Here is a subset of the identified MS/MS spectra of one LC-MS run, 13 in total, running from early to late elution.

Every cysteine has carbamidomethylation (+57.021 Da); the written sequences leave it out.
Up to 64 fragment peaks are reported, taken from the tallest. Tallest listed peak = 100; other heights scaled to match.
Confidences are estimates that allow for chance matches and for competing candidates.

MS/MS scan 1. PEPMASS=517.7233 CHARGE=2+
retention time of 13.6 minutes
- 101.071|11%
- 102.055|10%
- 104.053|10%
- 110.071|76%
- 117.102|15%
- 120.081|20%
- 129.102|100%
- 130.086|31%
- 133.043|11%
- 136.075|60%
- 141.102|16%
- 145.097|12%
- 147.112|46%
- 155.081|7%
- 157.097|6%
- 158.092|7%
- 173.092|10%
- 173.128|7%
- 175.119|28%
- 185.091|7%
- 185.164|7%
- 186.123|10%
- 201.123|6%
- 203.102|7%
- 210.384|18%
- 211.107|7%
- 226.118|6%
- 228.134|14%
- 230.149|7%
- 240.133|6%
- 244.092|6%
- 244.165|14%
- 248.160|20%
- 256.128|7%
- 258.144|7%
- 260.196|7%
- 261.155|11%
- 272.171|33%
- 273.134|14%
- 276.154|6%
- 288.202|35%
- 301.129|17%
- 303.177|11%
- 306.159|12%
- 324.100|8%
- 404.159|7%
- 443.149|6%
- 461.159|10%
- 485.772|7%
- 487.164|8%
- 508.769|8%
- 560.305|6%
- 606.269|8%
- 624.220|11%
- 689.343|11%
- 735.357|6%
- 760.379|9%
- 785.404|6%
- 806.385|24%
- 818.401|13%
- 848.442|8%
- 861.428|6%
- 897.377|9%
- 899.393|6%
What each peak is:
147.112: y1 +K
248.160: y2 +T
897.377: y6
301.129: b2 +HY
461.159: b3 +C
624.220: b4 +Y
129.102: y1-H2O
130.086: y1-NH3
230.149: y2-H2O
443.149: b3-H2O
273.134: a2
487.164: int. YCY
110.071: H immonium
133.043: C(cam) immonium
136.075: Y immonium
Possible sequences:
1. HYCYYTK - confident
Theoretical neutral mass: 1033.4328 Da
Backbone bonds with an ion: 6 of 6
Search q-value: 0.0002
Precursor neutral mass: 1033.432 Da

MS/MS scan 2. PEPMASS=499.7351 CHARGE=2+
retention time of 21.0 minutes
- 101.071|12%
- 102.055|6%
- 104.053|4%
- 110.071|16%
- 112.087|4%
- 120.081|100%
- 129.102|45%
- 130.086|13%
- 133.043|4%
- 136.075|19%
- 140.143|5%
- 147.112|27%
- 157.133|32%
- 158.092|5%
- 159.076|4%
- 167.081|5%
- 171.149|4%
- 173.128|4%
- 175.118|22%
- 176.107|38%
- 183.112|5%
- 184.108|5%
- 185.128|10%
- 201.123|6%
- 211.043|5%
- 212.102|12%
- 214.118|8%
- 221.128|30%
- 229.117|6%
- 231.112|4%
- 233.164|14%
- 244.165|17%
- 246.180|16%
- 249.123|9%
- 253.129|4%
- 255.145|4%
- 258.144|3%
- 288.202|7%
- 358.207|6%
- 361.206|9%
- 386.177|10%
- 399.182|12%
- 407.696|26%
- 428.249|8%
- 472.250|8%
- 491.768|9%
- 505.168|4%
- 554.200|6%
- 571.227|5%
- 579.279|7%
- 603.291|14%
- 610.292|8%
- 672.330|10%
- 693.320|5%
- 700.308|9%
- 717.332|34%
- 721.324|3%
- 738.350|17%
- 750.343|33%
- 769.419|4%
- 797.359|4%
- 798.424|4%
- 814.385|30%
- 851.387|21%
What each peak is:
147.112: y1 +K
246.180: y2 +V
361.206: y3 +D
579.279: y5 +SM
693.320: y6 +N
750.343: y7 +G
851.387: y8 +T
249.123: b2 +FT
129.102: y1-H2O
130.086: y1-NH3
231.112: b2-H2O
221.128: a2
104.053: M immonium
120.081: F immonium
Possible sequences:
1. FTGNSMDVK - confident
Theoretical neutral mass: 997.4539 Da
Backbone bonds with an ion: 7 of 8
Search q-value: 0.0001
Precursor neutral mass: 997.456 Da

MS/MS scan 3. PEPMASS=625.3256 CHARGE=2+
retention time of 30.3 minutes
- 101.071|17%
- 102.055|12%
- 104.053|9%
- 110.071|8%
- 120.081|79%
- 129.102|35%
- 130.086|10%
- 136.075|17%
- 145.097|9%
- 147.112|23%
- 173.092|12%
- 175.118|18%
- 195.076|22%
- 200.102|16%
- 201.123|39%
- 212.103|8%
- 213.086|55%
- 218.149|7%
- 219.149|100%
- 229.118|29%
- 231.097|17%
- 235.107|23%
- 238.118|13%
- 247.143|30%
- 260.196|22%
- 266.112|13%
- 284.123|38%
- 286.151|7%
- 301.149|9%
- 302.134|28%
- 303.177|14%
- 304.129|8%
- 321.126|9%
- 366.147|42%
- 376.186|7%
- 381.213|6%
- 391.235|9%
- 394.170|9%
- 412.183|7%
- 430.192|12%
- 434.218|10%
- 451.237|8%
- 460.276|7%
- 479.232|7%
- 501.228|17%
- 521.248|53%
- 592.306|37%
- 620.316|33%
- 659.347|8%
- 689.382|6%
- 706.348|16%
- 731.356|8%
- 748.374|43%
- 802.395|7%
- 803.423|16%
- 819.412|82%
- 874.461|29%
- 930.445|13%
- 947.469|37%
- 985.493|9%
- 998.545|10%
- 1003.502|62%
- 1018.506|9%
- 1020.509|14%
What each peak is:
147.112: y1 +K
218.149: y2 +A
460.276: y4 +EL
689.382: y6 +TQ
803.423: y7 +N
874.461: y8 +A
1003.502: y9 +E
247.143: b2 +FV
376.186: b3 +E
129.102: y1-H2O
130.086: y1-NH3
201.123: y2-NH3
985.493: y9-H2O
219.149: a2
101.071: Q immonium
102.055: E immonium
120.081: F immonium
Possible sequences:
1. FVEANTQELAK - confident
Theoretical neutral mass: 1248.6350 Da
Backbone bonds with an ion: 7 of 10
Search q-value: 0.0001
Precursor neutral mass: 1248.637 Da

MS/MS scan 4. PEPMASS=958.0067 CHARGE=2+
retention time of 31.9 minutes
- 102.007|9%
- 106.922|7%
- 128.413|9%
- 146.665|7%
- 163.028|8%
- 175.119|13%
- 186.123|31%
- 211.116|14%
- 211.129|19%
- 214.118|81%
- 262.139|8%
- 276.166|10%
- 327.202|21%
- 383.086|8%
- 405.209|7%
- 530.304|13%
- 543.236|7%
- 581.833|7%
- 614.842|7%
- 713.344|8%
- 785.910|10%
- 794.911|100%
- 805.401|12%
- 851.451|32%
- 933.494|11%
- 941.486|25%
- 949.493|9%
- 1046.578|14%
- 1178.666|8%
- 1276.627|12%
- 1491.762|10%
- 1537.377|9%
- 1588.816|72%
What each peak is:
175.119: y1 +R
276.166: y2 +T
405.209: y3 +E
805.401: y7
933.494: y8 +K
1046.578: y9 +I
1276.627: y11 +DD
1491.762: y13 +SK
1588.816: y14 +P
794.911: y14++
851.451: y15++ +I
214.118: b2 +NV
327.202: b3 +I
785.910: y14-H2O++
186.123: a2
949.493: precursor-NH3++
543.236: int. PSKDD
Possible sequences:
1. NVIPSKDDIKTEAVETR - confident
Theoretical neutral mass: 1914.0058 Da
Backbone bonds with an ion: 10 of 16
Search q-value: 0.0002
Precursor neutral mass: 1913.999 Da

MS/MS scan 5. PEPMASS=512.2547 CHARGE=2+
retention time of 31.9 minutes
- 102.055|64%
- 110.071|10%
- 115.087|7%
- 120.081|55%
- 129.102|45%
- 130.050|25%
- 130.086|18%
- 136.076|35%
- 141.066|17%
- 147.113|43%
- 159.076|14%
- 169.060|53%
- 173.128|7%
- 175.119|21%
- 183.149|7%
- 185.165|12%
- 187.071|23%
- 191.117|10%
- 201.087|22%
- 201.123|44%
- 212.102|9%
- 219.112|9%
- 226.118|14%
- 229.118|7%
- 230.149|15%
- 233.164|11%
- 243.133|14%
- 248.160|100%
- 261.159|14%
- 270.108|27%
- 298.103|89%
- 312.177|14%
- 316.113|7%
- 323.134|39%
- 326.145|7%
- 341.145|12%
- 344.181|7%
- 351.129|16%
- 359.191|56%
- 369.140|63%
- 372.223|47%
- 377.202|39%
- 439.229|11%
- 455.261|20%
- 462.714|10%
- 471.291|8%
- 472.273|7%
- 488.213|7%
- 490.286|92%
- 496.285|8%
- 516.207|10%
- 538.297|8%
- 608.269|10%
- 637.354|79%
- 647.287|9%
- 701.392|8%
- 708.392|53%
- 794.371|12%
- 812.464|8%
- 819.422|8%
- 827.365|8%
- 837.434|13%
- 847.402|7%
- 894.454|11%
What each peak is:
147.113: y1 +K
248.160: y2 +T
377.202: y3 +E
490.286: y4 +L
637.354: y5 +F
708.392: y6 +A
837.434: y7 +E
894.454: y8 +G
187.071: b2 +EG
316.113: b3 +E
129.102: y1-H2O
130.086: y1-NH3
230.149: y2-H2O
359.191: y3-H2O
472.273: y4-H2O
819.422: y7-H2O
169.060: b2-H2O
298.103: b3-H2O
369.140: b4-H2O
516.207: b5-H2O
102.055: a1
159.076: a2
191.117: int. AF-CO
201.087: int. EA
219.112: int. AF
233.164: int. FL-CO
243.133: int. LE
261.159: int. FL
344.181: int. LET
120.081: F immonium
Possible sequences:
1. EGEAFLETK - confident
Theoretical neutral mass: 1022.4920 Da
Backbone bonds with an ion: 8 of 8
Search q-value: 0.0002
Precursor neutral mass: 1022.495 Da

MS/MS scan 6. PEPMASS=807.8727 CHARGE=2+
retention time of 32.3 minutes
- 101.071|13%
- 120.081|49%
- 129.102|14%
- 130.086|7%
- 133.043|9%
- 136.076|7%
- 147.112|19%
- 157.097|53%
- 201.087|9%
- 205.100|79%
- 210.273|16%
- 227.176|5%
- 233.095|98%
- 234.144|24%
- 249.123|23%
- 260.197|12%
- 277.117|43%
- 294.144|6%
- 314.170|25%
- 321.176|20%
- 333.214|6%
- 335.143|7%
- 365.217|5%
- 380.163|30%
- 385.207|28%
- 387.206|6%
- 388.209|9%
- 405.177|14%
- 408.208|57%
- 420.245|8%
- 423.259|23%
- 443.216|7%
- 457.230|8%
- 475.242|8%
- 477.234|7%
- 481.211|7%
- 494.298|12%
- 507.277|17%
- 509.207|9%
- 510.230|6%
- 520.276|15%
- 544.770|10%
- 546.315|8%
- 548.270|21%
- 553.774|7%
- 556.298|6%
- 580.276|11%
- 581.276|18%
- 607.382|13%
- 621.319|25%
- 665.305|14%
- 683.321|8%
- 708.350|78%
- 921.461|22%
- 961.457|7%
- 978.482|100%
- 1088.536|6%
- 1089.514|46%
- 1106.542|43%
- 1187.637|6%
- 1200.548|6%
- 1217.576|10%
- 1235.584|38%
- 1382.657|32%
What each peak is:
147.112: y1 +K
234.144: y2 +S
321.176: y3 +S
408.208: y4 +S
507.277: y5 +V
621.319: y6 +N
708.350: y7 +S
921.461: y9 +NV
978.482: y10 +G
1106.542: y11 +Q
553.774: y11++
1235.584: y12 +E
1382.657: y13 +F
233.095: b2 +TM
380.163: b3 +F
509.207: b4 +E
129.102: y1-H2O
130.086: y1-NH3
961.457: y10-NH3
1088.536: y11-H2O
1089.514: y11-NH3
544.770: y11-H2O++
1217.576: y12-H2O
683.321: y13-NH3++
205.100: a2
481.211: a4
249.123: int. FE-CO
277.117: int. FE
405.177: int. FEQ
101.071: Q immonium
120.081: F immonium
Possible sequences:
1. TMFEQGNVSNVSSSK - confident
Theoretical neutral mass: 1613.7355 Da
Backbone bonds with an ion: 12 of 14
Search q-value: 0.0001
Precursor neutral mass: 1613.731 Da

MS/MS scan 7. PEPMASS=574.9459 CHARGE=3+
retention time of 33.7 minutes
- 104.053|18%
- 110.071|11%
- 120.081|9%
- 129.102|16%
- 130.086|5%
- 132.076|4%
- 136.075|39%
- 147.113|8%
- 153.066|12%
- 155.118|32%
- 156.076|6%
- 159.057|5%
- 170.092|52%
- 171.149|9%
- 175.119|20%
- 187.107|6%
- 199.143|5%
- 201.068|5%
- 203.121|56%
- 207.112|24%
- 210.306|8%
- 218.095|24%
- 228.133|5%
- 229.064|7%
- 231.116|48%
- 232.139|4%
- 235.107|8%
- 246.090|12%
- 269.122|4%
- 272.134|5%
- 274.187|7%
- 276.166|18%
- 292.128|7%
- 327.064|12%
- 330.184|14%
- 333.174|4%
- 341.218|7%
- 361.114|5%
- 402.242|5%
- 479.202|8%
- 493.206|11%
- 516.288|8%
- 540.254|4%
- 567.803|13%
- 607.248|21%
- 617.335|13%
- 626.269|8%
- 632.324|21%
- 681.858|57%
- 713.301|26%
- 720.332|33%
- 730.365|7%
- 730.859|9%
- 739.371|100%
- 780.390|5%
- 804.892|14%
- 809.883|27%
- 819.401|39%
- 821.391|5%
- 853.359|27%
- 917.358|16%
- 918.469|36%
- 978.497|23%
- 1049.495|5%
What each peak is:
175.119: y1 +R
402.242: y3 +LN
516.288: y4 +N
617.335: y5 +T
978.497: y8 +PTY
567.803: y9++ +R
632.324: y10++ +E
681.858: y11++ +V
739.371: y12++ +D
804.892: y13++ +M
246.090: b2 +NM
361.114: b3 +D
272.134: y2-NH3
730.365: y12-H2O++
730.859: y12-NH3++
229.064: b2-NH3
218.095: a2
104.053: M immonium
136.075: Y immonium
Possible sequences:
1. NMDVERPTYTNLNR - confident
Theoretical neutral mass: 1721.8155 Da
Backbone bonds with an ion: 10 of 13
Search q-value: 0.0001
Precursor neutral mass: 1721.816 Da

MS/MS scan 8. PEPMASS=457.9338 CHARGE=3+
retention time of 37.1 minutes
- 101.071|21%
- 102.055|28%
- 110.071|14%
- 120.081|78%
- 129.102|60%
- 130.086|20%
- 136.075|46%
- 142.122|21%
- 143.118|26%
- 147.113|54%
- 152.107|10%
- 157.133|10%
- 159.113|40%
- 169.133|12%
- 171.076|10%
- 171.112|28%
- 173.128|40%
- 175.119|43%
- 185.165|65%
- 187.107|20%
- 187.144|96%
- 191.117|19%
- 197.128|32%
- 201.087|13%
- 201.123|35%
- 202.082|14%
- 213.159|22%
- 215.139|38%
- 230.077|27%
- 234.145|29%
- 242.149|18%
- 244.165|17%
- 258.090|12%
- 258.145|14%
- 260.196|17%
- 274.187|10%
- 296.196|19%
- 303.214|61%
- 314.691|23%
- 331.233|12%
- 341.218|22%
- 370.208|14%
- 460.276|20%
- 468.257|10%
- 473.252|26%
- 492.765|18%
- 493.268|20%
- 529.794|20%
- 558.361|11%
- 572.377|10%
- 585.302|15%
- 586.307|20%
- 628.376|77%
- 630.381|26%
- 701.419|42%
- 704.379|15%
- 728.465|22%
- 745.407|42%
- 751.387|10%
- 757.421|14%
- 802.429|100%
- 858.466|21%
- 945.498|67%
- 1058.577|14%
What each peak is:
175.119: y1 +R
303.214: y2 +K
628.376: y5 +PLD
314.691: y5++
757.421: y6 +E
858.466: y7 +T
945.498: y8 +S
473.252: y8++
1058.577: y9 +I
529.794: y9++
215.139: b2 +LT
370.208: y6-H2O++
197.128: b2-H2O
296.196: b3-H2O
187.144: a2
102.055: E immonium
Possible sequences:
1. LTVISTEPLDKR - confident
Theoretical neutral mass: 1370.7769 Da
Backbone bonds with an ion: 8 of 11
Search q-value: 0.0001
Precursor neutral mass: 1370.780 Da

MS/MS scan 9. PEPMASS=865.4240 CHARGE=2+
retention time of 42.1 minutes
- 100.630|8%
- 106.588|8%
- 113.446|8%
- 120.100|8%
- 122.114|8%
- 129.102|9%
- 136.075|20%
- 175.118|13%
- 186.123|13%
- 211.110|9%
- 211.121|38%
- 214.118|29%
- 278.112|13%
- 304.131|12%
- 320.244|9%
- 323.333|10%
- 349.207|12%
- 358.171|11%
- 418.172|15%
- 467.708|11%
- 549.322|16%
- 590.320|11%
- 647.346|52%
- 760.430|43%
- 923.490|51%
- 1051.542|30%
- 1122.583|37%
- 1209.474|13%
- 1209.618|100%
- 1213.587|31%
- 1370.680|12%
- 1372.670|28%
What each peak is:
175.118: y1 +R
590.320: y5
647.346: y6 +G
760.430: y7 +L
923.490: y8 +Y
1051.542: y9 +Q
1122.583: y10 +A
1209.618: y11 +S
1372.670: y12 +Y
358.171: b4
186.123: int. VN-CO
214.118: int. VN
278.112: int. NY
136.075: Y immonium
Possible sequences:
1. GSVNYSAQYLGSQTVR - probable
Theoretical neutral mass: 1728.8431 Da
Backbone bonds with an ion: 9 of 15
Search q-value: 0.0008
Precursor neutral mass: 1728.833 Da

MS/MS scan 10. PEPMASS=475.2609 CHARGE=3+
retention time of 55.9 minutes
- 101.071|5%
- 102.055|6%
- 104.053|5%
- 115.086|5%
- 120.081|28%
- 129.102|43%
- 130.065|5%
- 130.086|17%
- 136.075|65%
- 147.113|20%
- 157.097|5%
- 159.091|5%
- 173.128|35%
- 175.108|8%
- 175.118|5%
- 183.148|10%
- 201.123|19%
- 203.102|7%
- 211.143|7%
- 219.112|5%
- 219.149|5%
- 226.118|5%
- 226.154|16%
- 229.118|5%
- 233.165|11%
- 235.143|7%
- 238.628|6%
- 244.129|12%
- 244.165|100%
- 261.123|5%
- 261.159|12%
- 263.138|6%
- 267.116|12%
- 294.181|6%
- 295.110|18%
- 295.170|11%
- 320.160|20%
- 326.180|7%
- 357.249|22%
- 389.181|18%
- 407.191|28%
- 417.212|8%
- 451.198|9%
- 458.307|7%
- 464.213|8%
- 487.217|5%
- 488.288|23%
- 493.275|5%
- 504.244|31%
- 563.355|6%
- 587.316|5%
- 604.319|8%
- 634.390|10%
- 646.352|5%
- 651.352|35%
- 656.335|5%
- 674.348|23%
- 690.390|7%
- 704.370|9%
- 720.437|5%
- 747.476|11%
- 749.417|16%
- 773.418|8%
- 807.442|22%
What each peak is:
147.113: y1 +K
244.165: y2 +P
357.249: y3 +L
488.288: y4 +M
651.352: y5 +Y
326.180: y5++
807.442: y7 +GV
244.129: b2 +DK
407.191: b3 +Y
504.244: b4 +P
674.348: b6 +IG
773.418: b7 +V
129.102: y1-H2O
130.086: y1-NH3
226.154: y2-H2O
646.352: y11-NH3++
226.118: b2-H2O
389.181: b3-H2O
487.217: b4-NH3
656.335: b6-H2O
157.097: int. GV
183.148: int. PI-CO
211.143: int. PI
235.143: int. VY-CO
261.123: int. YP
263.138: int. VY
267.116: int. YM-CO
295.110: int. YM
320.160: int. GVY
451.198: int. GVYM
104.053: M immonium
136.075: Y immonium
Possible sequences:
1. DKYPIGVYMLPK - confident
Theoretical neutral mass: 1422.7581 Da
Backbone bonds with an ion: 10 of 11
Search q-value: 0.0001
Precursor neutral mass: 1422.761 Da

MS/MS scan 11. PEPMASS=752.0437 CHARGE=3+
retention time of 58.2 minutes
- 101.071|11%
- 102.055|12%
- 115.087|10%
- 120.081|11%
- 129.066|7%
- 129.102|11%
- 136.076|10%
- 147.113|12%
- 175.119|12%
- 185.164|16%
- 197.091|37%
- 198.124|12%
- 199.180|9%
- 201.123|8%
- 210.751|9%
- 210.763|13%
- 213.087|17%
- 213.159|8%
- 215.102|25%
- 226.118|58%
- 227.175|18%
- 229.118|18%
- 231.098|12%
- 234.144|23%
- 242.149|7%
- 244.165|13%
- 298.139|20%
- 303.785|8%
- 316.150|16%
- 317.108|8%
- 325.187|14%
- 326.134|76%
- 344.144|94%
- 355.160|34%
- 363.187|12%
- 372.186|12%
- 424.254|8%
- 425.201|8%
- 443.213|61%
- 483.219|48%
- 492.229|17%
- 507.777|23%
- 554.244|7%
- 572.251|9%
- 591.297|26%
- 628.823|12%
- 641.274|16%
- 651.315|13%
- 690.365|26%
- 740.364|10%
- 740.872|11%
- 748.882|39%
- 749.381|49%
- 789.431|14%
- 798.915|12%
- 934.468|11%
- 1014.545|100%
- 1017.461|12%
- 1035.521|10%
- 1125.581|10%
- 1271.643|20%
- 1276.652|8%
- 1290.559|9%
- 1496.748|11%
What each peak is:
147.113: y1 +K
234.144: y2 +S
363.187: y3 +E
492.229: y4 +E
591.297: y5 +V
690.365: y6 +V
789.431: y7 +V
1014.545: y9 +PQ
507.777: y9++
1271.643: y11 +EQ
1496.748: y13 +PQ
748.882: y13++
215.102: b2 +(ac)-AT
344.144: b3 +E
443.213: b4 +V
572.251: b5 +E
129.102: y1-H2O
1125.581: y10-NH3
740.364: y13-NH3++
197.091: b2-H2O
326.134: b3-H2O
425.201: b4-H2O
554.244: b5-H2O
641.274: b6-H2O
316.150: a3
198.124: int. PQ-CO
201.123: int. EV-CO
213.087: int. TE-H2O
226.118: int. PQ
229.118: int. EV
231.098: int. TE
325.187: int. VPQ
355.160: int. PQE
424.254: int. PQVV
483.219: int. PQEQ
101.071: Q immonium
102.055: E immonium
740.872: y13-NH3++ iso1
749.381: y13++ iso1
Possible sequences:
1. (ac)-ATEVESVPQEQPQVVVEESK - confident
Theoretical neutral mass: 2253.1012 Da
Backbone bonds with an ion: 14 of 19
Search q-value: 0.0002
Precursor neutral mass: 2253.109 Da

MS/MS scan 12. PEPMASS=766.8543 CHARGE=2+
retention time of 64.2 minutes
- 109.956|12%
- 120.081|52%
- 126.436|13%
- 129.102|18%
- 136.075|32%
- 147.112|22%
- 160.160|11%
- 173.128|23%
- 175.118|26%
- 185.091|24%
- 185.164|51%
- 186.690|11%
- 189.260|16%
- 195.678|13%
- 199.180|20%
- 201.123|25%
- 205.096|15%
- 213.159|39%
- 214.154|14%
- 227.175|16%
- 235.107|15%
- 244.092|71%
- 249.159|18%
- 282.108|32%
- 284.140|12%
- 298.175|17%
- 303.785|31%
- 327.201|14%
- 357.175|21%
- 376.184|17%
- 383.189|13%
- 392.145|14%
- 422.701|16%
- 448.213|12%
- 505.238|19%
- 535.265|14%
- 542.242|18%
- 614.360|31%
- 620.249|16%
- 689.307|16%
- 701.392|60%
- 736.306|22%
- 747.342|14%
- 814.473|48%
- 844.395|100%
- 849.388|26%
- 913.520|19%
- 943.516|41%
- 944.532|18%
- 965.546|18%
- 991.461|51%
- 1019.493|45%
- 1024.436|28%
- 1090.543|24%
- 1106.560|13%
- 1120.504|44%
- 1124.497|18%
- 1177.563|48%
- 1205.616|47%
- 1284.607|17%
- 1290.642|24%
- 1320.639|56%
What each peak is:
175.118: y1 +R
535.265: y4 +LCS
747.342: y6 +PD
844.395: y7 +P
422.701: y7++
991.461: y8 +F
1120.504: y9 +E
542.242: b5
689.307: b6 +F
282.108: b3-H2O
185.091: a2
298.175: int. PSI
120.081: F immonium
Possible sequences:
1. DPSIEFPPDLCSR - confident
Theoretical neutral mass: 1531.6977 Da
Backbone bonds with an ion: 6 of 12
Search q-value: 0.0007
Precursor neutral mass: 1531.694 Da
Likely also present: DQLSAGIICAGWDK, 2+, precursor 767.37. Ions: y1 147.112, b2 244.092, b3 357.175, y4 505.238, y6 736.306, y7 849.388, y9 1019.493, y11 1177.563, y12 1290.642

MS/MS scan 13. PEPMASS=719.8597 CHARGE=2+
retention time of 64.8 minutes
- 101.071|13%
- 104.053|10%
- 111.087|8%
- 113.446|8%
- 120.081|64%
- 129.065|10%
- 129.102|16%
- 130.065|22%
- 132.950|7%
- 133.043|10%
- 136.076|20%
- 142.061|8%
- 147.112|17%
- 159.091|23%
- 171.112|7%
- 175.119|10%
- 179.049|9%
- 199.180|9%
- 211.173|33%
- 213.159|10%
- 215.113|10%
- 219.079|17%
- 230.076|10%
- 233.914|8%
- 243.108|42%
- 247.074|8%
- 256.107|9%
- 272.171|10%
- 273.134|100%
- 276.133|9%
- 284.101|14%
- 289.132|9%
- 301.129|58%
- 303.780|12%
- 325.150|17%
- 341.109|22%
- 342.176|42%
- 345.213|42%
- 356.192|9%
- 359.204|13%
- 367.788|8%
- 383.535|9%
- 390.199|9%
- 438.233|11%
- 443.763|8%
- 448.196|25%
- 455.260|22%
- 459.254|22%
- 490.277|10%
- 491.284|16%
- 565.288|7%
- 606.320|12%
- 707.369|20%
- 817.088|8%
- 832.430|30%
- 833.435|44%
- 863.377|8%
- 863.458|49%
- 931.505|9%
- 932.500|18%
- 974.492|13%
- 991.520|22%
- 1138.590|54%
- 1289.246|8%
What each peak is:
147.112: y1 +K
345.213: y3 +PT
459.254: y4 +N
606.320: y5 +F
707.369: y6 +T
863.458: y8 +GV
991.520: y9 +Q
1138.590: y10 +F
301.129: b2 +NW
448.196: b3 +F
129.102: y1-H2O
974.492: y9-NH3
284.101: b2-NH3
273.134: a2
276.133: int. FQ
101.071: Q immonium
120.081: F immonium
159.091: W immonium
Possible sequences:
1. NWFQGVTFNPTK - confident
Theoretical neutral mass: 1437.7041 Da
Backbone bonds with an ion: 8 of 11
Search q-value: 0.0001
Precursor neutral mass: 1437.705 Da

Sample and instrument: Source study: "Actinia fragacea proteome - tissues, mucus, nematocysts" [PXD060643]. Species: Actinia fragacea. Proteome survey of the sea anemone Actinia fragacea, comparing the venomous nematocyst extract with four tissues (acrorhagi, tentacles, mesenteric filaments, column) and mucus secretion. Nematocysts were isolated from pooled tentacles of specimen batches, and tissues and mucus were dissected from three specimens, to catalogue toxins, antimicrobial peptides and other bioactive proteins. Sample details: material: nematocysts; extract: SDT buffer protein extract, trypsin digest. Peptides were produced with trypsin as the protease. Tandem mass spectra were obtained on Q Exactive HF.